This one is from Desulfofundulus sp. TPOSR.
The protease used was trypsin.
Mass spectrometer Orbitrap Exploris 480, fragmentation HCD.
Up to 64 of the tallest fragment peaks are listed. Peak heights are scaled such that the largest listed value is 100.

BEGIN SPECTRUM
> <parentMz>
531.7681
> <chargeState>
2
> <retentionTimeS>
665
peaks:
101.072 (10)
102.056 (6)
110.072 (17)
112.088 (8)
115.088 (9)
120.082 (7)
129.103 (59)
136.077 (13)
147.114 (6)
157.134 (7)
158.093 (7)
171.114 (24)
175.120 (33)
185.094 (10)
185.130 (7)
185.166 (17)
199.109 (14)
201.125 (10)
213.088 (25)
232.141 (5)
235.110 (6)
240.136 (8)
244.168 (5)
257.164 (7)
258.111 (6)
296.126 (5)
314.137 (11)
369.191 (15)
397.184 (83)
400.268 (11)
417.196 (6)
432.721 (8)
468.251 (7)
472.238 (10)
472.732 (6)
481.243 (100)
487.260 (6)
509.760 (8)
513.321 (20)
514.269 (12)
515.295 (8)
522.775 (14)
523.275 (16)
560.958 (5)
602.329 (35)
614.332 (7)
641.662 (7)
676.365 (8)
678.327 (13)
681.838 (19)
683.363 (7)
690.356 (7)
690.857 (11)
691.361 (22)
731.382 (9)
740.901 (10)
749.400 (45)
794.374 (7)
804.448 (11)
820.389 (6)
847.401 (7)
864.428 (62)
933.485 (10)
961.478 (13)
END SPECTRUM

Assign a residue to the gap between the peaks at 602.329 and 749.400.
Taking the difference yields 147.071, in agreement with phenylalanine (F), residue mass 147.068.

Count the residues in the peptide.
Length: 9 residues.

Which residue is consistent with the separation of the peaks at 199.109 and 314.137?
The spacing comes out at 115.028. That corresponds to aspartate (D), residue mass 115.027.

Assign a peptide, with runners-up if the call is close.
1. TPDFSDRPK, 0.99

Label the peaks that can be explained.
147.114 y(1), 244.168 y(2), 400.268 y(3), 515.295 y(4), 602.329 y(5), 749.400 y(6), 864.428 y(7), 432.721 y(7)^2, 961.478 y(8), 481.243 y(8)^2, 199.109 b(2), 314.137 b(3), 129.103 y(1)-H2O, 731.382 y(6)-H2O, 847.401 y(7)-NH3, 472.238 y(8)-H2O^2, 472.732 y(8)-NH3^2, 296.126 b(3)-H2O, 171.114 a(2), 369.191 int(DRP), 112.088 imm R-NH3, 120.082 imm F

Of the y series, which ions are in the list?
y1, y2, y3, y4, y5, y6, y7 and y8.